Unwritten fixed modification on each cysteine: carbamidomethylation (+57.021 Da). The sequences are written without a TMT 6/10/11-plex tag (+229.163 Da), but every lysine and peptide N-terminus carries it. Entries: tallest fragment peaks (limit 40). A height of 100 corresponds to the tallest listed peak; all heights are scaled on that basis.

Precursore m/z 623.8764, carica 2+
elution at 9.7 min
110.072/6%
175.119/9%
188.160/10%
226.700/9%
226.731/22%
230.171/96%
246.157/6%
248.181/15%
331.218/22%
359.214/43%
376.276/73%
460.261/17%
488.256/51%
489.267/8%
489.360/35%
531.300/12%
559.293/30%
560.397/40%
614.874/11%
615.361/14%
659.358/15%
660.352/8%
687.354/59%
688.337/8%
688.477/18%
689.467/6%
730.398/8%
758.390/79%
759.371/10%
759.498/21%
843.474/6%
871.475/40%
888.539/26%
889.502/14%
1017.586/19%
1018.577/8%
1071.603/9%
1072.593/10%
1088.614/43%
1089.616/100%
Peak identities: 376.276: y1, 489.360: y2, 560.397: y3, 759.498: y5, 888.539: y6, 359.214: b1, 488.256: b2, 559.293: b3, 687.354: b4, 758.390: b5, 871.475: b6, 331.218: a1, 460.261: a2, 531.300: a3, 659.358: a4, 730.398: a5, 843.474: a6, 614.874: parent-H2O 2+, 615.361: parent-NH3 2+, 230.171: cleaved tag, 489.267: b2 isotope, 660.352: a4 isotope
Interpretation: EEAQAIK [0.90]
Chemical formula: C49[13C]8H97N11[15N]2O17 | Theoretical neutral mass: 1245.7334 Da | Intensity explained: 69% | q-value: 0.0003 | Order not fixed by the main ion series: none

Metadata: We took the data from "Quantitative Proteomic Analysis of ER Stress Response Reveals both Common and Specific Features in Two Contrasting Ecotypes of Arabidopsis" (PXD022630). Organism: Arabidopsis thaliana. Experimental condition: material: whole seedlings. Digestion of the proteins employed trypsin. These are HCD spectra acquired on Q Exactive.